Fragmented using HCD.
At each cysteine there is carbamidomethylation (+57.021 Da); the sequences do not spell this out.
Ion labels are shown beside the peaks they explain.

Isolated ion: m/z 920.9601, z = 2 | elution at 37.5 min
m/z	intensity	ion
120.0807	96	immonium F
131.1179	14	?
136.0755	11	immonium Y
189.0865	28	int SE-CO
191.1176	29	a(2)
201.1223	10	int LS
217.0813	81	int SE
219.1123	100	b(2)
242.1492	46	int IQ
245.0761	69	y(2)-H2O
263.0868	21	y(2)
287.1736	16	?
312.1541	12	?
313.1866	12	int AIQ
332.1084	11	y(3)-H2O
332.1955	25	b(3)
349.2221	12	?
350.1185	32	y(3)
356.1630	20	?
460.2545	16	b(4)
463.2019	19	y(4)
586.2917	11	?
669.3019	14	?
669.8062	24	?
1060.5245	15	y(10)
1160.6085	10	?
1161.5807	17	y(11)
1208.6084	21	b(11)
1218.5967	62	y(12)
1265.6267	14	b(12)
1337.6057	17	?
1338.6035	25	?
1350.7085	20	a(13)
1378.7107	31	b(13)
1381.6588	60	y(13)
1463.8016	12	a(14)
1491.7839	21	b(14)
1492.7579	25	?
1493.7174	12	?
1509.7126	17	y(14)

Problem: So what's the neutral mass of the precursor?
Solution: 1839.906 Da, which is the difference m/z − 1.00728 multiplied by 2.

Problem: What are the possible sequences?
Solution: FAIQYGTGRVDGILSED (near certain, 99%)

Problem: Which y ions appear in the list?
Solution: y2, y3, y4, y10, y11, y12, y13 and y14.

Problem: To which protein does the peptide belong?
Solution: Napsin-A (NAPSA, O96009), residues 137 to 153.

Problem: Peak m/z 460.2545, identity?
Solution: At m/z 460.2545 the ion is b(4), which denotes the first 4 residues (FAIQ), charge 1+.